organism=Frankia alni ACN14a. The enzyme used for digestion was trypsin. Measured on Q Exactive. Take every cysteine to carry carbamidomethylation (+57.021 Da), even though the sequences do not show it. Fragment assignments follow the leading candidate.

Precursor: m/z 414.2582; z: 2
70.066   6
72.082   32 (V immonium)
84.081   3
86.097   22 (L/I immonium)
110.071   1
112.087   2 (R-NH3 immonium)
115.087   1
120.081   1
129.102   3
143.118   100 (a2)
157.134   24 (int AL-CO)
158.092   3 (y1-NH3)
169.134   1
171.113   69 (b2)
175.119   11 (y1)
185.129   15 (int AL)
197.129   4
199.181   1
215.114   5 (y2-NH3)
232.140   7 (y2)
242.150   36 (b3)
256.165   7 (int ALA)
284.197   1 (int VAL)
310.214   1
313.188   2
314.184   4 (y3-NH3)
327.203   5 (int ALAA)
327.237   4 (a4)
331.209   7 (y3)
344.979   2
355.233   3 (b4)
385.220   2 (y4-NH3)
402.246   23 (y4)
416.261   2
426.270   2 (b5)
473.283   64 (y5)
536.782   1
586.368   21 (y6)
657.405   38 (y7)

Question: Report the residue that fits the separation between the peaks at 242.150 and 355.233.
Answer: The residue mass of leucine or isoleucine (L/I) is 113.084, which matches the gap of 113.083.

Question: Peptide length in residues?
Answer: Length: 9 residues.

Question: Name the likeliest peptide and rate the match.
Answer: AVALAAVGR
Est. probability: 99%

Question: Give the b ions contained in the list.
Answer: b2, b3, b4 and b5.